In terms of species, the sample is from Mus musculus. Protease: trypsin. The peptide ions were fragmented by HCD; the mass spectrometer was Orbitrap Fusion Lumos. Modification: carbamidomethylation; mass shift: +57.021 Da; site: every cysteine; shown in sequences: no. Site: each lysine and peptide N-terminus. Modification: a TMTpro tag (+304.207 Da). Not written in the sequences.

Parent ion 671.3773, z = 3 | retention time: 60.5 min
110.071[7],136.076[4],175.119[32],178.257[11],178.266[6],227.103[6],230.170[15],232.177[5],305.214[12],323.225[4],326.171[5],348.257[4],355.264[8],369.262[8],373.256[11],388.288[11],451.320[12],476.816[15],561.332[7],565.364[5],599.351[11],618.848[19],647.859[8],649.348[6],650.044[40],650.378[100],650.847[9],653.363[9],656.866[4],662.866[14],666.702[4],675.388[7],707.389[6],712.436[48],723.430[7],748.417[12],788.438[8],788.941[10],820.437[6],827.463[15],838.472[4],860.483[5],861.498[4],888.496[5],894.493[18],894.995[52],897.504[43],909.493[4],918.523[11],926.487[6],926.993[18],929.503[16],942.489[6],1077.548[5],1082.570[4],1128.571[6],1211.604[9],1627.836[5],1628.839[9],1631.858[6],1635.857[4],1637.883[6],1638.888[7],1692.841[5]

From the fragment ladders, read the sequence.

Precursor m/z 671.3773, charge 3+, neutral mass 2011.110 Da.

Stepping through the y ions from the C-terminus, beginning from water plus a proton (19.018):
y1 175.119: +156.101 = R
y3 373.256: +198.137 = a mass that would fit V + V
y5 599.351: +226.095 = a gap that fits E + P (order open)
y6 712.436: +113.085 = L/I
y7 827.463: +115.027 = D
y8 942.489: +115.026 = D
y9 1128.571: +186.082 = W
Step from the last y ion to MH+: 883.55 = a gap that fits K(+304.21) + M(+15.99), after taking off the terminal +304.21 (order open)

These singly charged ions give only part of the sequence: [gap 883.55]WDDL[gap 226.095][gap 198.137]R. Each L may be isoleucine.

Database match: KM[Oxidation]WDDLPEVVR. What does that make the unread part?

The gap of 883.55 is [TMTpro]-K[TMTpro]M[Oxidation], calculated 883.545.
The gap of 226.095 is PE, calculated 226.095.
The gap of 198.137 is VV, calculated 198.137.
Calculated mass 2011.106 Da; observed 2011.110 Da.

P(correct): 0.99
Matched peaks: 175.12 is y1 | 373.26 is y3 | 599.35 is y5 | 712.44 is y6 | 827.46 is y7 | 942.49 is y8 | 1128.57 is y9 | 369.26 is b1^2 | 650.85 is b5^2 | 707.39 is b6^2 | 820.44 is b8^2 | 1211.60 is y10-CH4SO | 650.04 is prec-CH4SO^3 | 305.21 is cleaved tag